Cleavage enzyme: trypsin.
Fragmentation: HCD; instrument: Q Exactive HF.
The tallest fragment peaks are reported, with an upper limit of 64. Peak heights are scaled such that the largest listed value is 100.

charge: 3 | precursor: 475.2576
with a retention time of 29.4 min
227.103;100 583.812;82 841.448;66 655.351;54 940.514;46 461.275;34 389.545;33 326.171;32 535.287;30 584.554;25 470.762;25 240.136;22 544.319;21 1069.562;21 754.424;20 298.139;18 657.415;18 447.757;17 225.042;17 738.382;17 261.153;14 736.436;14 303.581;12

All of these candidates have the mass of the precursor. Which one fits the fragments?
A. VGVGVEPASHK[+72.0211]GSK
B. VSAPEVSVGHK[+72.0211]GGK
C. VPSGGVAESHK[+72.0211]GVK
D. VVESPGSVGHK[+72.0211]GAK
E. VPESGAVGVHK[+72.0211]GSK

B
The b and y ion matches total 0 for A, 10 for B, 0 for C, 0 for D and 1 for E.

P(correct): 0.90
Labelled peaks: internal PE 227.103, y11++ 583.812, y8 841.448, y6 655.351, y9 940.514, y4 461.275, y11+++ 389.545, internal PEV 326.171, y10++ 535.287, y9++ 470.762, b3-H2O 240.136, y10 1069.562, y7 754.424, internal APE 298.139, y3 261.153